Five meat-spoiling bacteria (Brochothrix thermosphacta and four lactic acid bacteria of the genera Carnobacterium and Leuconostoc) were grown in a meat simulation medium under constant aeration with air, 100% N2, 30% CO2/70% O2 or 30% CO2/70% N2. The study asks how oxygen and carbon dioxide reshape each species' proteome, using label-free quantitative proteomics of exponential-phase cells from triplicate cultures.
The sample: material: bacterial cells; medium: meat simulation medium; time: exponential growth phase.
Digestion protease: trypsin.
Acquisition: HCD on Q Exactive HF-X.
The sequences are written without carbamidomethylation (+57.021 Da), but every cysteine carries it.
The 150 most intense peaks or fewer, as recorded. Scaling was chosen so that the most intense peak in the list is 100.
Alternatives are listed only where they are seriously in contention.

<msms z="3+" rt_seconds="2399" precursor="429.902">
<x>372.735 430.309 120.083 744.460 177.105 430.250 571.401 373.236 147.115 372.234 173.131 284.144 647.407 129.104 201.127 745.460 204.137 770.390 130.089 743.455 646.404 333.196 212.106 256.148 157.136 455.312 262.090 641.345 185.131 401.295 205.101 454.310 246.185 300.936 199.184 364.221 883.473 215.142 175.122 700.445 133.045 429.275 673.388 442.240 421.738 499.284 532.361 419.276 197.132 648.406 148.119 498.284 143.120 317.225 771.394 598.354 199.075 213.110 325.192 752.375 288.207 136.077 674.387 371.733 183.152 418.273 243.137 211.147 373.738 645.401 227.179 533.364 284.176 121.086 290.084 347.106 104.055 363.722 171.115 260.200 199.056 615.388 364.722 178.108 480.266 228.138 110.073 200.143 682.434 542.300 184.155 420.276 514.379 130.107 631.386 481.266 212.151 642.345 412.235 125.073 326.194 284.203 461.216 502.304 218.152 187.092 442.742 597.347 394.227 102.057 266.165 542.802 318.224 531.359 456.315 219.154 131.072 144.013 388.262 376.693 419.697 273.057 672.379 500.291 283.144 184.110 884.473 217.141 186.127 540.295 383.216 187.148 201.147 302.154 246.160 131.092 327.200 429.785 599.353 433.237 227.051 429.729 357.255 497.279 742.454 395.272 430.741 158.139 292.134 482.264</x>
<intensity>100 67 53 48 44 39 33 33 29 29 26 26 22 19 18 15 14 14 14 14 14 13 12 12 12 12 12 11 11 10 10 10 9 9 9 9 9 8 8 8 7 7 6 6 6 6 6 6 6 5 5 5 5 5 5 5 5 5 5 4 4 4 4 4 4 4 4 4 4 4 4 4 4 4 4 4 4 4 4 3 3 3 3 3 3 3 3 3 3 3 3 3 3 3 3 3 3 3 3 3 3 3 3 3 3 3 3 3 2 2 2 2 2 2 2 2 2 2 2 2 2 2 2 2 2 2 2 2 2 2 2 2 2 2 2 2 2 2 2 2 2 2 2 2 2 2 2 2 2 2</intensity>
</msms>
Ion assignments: 120.083 (immonium F), 177.105 (a2+), 147.115 (y1+), 129.104 (y1-H2O+), 770.390 (y6+), 130.089 (y1-NH3+), 641.345 (y5+), 205.101 (b2+), 883.473 (y7+), 442.240 (y7++), 148.119 (y1+ iso1), 771.394 (y6+ iso1), 752.375 (y6-H2O+), 284.176 (y2+), 121.086 (immonium F iso1), 178.108 (a2+ iso1), 110.073 (immonium H), 542.300 (y9++), 130.107 (y1-H2O+ iso1), 642.345 (y5+ iso1), 412.235 (y3+), 187.092 (b2-H2O+), 442.742 (y7++ iso1), 394.227 (y3-H2O+), 102.057 (immonium E), 266.165 (y2-H2O+), 542.802 (y9++ iso1), 376.693 (y6-H2O++), 884.473 (y7+ iso1), 540.295 (y4+), 131.092 (y1-NH3+ iso1), 433.237 (y7-H2O++), 292.134 (b3+)
Best hit: GFSLIETQQHK [0.99]
Mods: none
Elemental formula: C57H90N16O18
Matched intensity: 23%
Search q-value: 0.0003
Protein: Exodeoxyribonuclease 7 large subunit (xseA, A0A291KHF5)
Protein positions: 409-419
Order not shown by the fragments: G1-F2